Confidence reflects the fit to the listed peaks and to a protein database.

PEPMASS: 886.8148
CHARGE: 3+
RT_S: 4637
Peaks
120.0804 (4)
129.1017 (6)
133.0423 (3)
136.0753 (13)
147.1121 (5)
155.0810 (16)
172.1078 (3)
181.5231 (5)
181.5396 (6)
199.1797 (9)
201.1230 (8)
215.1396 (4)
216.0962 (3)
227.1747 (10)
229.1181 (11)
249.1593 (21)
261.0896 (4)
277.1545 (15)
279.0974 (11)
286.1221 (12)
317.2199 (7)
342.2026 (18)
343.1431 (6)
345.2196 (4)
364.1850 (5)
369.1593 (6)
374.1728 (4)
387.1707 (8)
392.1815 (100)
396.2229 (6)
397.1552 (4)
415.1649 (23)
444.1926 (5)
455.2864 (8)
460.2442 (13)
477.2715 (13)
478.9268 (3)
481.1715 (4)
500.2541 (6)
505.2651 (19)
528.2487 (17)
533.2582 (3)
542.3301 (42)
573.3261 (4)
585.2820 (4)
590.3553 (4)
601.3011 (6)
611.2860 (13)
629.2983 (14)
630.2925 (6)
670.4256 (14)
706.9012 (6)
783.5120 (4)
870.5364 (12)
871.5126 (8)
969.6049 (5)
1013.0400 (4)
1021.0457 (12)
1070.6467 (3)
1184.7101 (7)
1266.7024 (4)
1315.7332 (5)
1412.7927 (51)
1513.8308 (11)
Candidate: LYDLLPGMELTPMNTVSLKPQGIK
Estimated confidence: 99%
PTMs: none; Theoretical neutral mass: 2657.4172 Da; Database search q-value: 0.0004; Protein match: APOBEC1 complementation factor (A1cf, Q5YD48); Residues: 422-445; Taxon: Mus musculus; Precursor neutral mass: 2657.423 Da; Order not shown by the fragments: L1-Y2, P6-L10, P20-Q21, G22-I23
Explained peaks:
mz,ion
129.1017,y1-H2O
136.0753,immonium Y
147.1121,y1
155.0810,int(PG)
199.1797,int(LL-CO)
201.1230,int(TV)
215.1396,int(LT)
216.0962,int(NT)
227.1747,int(LL)
229.1181,int(DL)
249.1593,a2
261.0896,int(ME)
277.1545,b2
279.0974,int(YD)
286.1221,int(PGM)
317.2199,y3
342.2026,int(DLL)
343.1431,int(PMN)
364.1850,a3
374.1728,b3-H2O
392.1815,b3
396.2229,int(PQGI)
415.1649,int(PGME)
444.1926,int(TPMN)
477.2715,a4
505.2651,b4
528.2487,int(PGMEL)
542.3301,y5
629.2983,int(PGMELT)
630.2925,int(PMNTVS)
670.4256,y6
706.9012,y13^2
783.5120,y7
870.5364,y8
969.6049,y9
1021.0457,y19^2
1070.6467,y10
1184.7101,y11
1315.7332,y12
1412.7927,y13
1513.8308,y14

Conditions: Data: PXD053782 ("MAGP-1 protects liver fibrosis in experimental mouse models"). Sample origin: Mus musculus. Conditions of this sample: material: liver extracellular matrix scaffold; genotype: wild type (Mfap2+/+ littermate); treatment: carbon tetrachloride (CCl4) injection; time: 8 weeks of CCl4; extract: decellularized insoluble matrix, in-solution digest. enzyme=trypsin. MS instrument: LTQ Orbitrap Elite | fragmentation: HCD.